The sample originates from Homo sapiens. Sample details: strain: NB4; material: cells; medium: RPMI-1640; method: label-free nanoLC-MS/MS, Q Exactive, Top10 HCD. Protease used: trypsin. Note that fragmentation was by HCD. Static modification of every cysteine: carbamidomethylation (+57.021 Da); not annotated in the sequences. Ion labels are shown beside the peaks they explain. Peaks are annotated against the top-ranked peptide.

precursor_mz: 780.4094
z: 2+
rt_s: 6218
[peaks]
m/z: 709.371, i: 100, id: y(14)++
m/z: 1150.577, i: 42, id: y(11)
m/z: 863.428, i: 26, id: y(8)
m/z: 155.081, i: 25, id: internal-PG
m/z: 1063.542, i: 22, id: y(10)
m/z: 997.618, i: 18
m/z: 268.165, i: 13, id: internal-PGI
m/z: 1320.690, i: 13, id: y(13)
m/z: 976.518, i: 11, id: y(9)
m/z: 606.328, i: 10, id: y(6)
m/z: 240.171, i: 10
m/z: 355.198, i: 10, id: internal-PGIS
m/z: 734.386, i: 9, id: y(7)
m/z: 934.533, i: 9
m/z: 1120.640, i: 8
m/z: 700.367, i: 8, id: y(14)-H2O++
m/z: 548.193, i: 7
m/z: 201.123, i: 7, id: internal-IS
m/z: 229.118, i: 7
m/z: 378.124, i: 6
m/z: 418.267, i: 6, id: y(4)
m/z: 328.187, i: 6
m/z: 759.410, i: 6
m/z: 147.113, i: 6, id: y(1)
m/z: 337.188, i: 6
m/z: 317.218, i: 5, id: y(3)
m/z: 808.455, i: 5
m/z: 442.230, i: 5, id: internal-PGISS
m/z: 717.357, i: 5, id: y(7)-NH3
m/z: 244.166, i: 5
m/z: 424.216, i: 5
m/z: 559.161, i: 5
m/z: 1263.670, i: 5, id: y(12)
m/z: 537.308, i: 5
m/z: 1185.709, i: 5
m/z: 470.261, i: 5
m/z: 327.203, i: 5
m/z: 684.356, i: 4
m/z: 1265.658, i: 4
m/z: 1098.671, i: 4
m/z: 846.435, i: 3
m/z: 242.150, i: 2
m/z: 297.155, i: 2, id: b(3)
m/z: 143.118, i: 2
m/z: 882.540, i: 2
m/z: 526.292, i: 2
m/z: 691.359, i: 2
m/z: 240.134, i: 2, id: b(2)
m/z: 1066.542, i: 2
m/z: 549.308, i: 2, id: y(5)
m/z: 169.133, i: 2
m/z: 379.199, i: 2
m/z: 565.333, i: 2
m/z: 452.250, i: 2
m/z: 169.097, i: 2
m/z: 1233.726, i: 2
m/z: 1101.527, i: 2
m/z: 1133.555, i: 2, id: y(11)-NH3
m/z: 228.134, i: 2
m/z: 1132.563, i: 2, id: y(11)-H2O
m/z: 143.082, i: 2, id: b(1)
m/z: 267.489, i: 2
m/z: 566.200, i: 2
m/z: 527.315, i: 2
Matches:
1. (+43.01)-VPGISSIEQGMTGLK: 0.99
Modified residues: carbamylation on the N-terminus
Molecular formula: C66H114N18O23S
Theoretical neutral mass: 1558.8025 Da
Intensity explained: 66%
Protein match: YTH domain-containing family protein 3 (YTHDF3, Q7Z739)
Species: Homo sapiens
Precursor neutral mass: 1558.804 Da
Residues the ladder does not order: G13-L14